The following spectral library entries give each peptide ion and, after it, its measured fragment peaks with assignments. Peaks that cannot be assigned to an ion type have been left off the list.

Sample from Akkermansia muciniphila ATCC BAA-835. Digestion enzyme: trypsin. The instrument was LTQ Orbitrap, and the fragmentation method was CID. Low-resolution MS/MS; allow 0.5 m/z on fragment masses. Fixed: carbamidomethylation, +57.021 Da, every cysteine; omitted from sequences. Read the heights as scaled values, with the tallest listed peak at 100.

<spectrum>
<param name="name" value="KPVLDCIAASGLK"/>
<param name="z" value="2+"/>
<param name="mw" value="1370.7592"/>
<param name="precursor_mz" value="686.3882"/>
<masses>226.1 307.1 325.3 438.3 475.3 535.3 553.4 556.8 622.4 659.3 677.4 678.1 819.4 826.5 917.4 934.4 935.2 968.5 1047.4 1048.6 1112.4 1146.7 1197.6 1225.5 1243.5 1244.3</masses>
<heights>10 8 4 11 5 3 11 10 44 8 100 25 30 8 3 31 8 10 40 5 8 17 4 12 35 15</heights>
<ion>"b2" "b3-H2O" "b3" "b4" "y5" "b5-H2O" "b5" "b11++" "y12++" "y7" "precursor-H2O++" "precursor-NH3++" "y8" "b7" "y9-NH3" "y9" "y9 isotope" "b9" "y10" "y10 isotope" "b11" "y11" "a12" "b12" "y12" "y12 isotope"</ion>
</spectrum>
ID confidence: 99%

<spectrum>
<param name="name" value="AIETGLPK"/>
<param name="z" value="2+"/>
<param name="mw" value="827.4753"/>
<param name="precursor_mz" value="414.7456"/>
<masses>157.0 184.8 244.2 357.2 379.2 405.7 515.3 567.1 585.2 626.3 644.3 645.3</masses>
<heights>14 23 11 1 3 24 10 3 12 3 100 4</heights>
<ion>"a2" "b2" "y2" "y3" "y7++" "precursor-H2O++" "y5" "b6-H2O" "b6" "y6-H2O" "y6" "y6 isotope"</ion>
</spectrum>
ID confidence: 99%

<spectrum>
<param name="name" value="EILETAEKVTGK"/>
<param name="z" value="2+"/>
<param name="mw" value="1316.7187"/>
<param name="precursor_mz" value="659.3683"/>
<masses>215.0 243.0 305.1 404.2 532.4 538.2 650.4 732.3 733.3 768.1 786.1 816.4 833.3 834.3 962.3 995.5 1013.4 1075.6 1076.7</masses>
<heights>2 5 3 2 5 21 100 8 1 3 3 2 18 3 16 2 6 11 3</heights>
<ion>"a2" "b2" "y3" "y4" "y5" "y10++" "precursor-H2O++" "y7" "y7 isotope" "b7-H2O" "b7" "y8-NH3" "y8" "y8 isotope" "y9" "b9-H2O" "b9" "y10" "y10 isotope"</ion>
</spectrum>
ID confidence: 99%